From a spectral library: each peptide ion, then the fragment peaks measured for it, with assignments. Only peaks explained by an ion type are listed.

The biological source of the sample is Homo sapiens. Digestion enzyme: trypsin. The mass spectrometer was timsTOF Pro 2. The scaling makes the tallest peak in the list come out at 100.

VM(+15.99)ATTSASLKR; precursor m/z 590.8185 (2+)
318.14 8 b3
486.30 3 y4-NH3
503.32 25 y4
574.38 4 y5
661.40 56 y6
744.44 2 y7-H2O
762.44 41 y7
863.50 49 y8
916.52 12 y9-H2O
934.53 100 y9
1180.64 66 precursor
Posterior probability: 0.99

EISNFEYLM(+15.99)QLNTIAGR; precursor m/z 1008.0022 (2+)
444.21 3 b4
517.32 6 y5
591.28 7 b5
631.34 7 y6
702.31 2 b6-H2O
720.32 3 b6
744.43 8 y7
843.40 5 y14++
872.49 4 y8
883.38 3 b7
1019.53 12 y9
1068.61 3 y10-CH4SO
1132.61 2 y10
1295.69 10 y11
1554.76 4 y13-NH3
2014.99 100 precursor
Posterior probability: 0.99

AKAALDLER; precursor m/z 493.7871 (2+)
417.24 10 y3
532.28 12 y4
645.36 10 y5
716.40 26 y6
770.39 3 y7-NH3
787.42 100 y7
915.53 17 y8
Posterior probability: 0.99